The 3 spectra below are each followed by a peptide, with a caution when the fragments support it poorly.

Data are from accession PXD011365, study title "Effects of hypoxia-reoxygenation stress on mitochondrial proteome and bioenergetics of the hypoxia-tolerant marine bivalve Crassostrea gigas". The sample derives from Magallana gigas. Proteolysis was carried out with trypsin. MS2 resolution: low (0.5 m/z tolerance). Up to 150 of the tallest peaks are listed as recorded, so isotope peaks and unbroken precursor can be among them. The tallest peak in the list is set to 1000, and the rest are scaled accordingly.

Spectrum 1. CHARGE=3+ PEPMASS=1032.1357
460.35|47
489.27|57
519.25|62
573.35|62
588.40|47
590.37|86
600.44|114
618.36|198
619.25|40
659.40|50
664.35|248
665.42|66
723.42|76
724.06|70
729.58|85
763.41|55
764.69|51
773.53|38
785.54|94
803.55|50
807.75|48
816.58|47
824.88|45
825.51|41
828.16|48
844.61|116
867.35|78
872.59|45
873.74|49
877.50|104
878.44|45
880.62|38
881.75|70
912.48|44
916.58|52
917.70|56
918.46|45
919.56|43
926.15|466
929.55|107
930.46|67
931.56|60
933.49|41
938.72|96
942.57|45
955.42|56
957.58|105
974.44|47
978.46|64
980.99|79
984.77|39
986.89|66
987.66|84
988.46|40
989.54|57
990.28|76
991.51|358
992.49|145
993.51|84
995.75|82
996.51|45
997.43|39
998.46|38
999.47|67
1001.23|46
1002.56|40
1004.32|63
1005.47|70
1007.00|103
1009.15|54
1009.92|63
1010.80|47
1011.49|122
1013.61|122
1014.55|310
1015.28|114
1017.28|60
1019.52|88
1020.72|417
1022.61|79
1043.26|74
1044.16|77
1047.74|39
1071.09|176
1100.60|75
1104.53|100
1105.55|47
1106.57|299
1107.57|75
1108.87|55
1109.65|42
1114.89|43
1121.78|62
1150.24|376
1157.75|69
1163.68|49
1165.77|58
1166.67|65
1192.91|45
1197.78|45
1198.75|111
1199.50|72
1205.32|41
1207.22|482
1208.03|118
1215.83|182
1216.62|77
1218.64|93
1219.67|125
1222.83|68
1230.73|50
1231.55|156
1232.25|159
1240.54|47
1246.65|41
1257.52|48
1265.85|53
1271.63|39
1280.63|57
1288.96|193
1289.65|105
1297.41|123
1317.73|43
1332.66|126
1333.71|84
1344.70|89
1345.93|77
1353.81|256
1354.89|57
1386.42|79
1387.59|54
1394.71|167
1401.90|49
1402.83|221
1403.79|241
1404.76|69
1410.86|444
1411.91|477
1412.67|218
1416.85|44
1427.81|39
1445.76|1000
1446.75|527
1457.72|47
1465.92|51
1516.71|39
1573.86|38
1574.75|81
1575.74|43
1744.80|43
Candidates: unknown

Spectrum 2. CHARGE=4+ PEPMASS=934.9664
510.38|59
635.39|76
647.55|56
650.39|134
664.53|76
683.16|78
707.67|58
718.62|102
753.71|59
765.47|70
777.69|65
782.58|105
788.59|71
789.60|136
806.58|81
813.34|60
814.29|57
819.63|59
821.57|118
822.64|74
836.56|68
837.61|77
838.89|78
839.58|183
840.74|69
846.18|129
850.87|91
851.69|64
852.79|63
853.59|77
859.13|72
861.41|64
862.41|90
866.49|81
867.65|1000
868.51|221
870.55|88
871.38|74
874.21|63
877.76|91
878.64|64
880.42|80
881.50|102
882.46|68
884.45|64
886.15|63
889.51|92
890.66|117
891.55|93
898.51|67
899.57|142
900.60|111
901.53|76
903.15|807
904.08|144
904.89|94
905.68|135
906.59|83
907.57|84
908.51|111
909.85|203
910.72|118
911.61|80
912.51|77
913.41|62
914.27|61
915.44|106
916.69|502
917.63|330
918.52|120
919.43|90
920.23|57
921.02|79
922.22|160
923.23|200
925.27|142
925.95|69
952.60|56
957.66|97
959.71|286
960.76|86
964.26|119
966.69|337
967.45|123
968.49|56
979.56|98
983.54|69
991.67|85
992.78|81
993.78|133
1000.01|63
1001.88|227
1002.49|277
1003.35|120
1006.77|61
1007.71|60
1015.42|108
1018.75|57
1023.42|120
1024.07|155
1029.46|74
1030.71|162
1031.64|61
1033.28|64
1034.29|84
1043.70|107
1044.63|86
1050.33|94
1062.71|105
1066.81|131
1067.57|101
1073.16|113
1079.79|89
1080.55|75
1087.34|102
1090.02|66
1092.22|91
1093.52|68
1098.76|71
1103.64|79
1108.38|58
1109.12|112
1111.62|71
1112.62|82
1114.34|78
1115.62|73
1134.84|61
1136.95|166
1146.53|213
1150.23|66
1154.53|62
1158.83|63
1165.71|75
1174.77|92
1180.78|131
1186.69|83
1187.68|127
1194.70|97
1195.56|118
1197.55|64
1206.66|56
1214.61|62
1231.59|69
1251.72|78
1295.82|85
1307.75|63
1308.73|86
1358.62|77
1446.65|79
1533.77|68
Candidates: not identified

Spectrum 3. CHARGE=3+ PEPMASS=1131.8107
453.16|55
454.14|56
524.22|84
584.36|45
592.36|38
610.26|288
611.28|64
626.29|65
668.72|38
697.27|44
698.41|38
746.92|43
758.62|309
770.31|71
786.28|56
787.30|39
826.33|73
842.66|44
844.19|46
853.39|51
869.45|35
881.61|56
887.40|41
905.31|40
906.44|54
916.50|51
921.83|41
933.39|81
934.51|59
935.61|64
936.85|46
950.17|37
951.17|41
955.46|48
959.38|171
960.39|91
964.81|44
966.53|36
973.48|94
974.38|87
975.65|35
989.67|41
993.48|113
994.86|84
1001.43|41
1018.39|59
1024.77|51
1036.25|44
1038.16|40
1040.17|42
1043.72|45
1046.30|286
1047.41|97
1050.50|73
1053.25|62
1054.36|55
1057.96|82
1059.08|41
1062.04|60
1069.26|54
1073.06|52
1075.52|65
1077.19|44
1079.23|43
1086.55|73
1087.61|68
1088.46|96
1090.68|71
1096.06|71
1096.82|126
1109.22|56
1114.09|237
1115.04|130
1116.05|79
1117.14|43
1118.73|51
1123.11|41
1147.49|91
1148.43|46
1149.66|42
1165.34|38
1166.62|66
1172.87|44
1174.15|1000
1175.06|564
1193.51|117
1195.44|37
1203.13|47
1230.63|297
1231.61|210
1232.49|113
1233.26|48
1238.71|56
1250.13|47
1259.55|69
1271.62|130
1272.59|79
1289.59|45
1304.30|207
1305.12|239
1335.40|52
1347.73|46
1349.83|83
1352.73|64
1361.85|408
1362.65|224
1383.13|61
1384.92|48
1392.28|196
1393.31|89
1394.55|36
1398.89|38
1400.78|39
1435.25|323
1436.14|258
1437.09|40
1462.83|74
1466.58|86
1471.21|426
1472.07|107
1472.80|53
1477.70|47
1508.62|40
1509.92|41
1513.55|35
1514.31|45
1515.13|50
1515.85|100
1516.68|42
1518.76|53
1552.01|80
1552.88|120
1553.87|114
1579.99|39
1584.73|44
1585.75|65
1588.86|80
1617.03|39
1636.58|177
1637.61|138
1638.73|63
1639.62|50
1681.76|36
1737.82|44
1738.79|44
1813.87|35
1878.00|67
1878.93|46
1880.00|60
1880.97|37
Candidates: unassigned